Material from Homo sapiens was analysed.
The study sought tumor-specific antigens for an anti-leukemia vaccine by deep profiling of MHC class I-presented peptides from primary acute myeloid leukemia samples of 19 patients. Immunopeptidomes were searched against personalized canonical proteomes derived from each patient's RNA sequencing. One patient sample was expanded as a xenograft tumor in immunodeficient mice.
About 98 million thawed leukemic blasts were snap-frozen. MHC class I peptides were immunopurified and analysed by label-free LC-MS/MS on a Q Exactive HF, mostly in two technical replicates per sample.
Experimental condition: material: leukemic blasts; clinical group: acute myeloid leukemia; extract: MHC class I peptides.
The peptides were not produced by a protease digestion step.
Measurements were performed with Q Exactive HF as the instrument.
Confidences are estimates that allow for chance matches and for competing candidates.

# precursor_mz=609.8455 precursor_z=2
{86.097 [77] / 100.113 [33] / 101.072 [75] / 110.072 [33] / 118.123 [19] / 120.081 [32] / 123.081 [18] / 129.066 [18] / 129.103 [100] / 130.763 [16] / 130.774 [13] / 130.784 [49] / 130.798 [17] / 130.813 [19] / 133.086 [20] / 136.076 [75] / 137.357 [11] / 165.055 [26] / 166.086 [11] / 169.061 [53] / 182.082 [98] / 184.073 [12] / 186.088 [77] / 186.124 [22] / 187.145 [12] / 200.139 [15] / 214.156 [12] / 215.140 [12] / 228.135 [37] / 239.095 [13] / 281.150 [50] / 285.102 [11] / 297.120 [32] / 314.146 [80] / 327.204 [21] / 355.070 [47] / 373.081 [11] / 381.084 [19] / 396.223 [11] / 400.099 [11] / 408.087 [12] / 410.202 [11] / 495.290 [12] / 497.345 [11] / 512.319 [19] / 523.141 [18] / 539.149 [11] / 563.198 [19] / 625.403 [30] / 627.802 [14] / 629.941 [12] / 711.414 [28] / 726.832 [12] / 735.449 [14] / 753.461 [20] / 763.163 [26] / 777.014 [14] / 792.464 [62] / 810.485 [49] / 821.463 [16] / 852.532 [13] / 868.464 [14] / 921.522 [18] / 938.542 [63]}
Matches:
1. GQQIGKVVQVY (confidence 99%)
PTMs: none | Intensity explained: 52% | Bond coverage: 8 of 10 | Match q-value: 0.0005
Assigned peaks: 182.082 y1; 281.150 y2; 735.449 y6; 792.464 y7; 186.088 b2; 314.146 b3; 711.414 b7; 810.485 b8; 938.542 b9; 169.061 b2-NH3; 297.120 b3-NH3; 410.202 b4-NH3; 921.522 b9-NH3; 186.124 internal GK; 200.139 internal VQ-CO; 228.135 internal VQ; 327.204 internal VVQ; 86.097 immonium L/I; 101.072 immonium Q; 136.076 immonium Y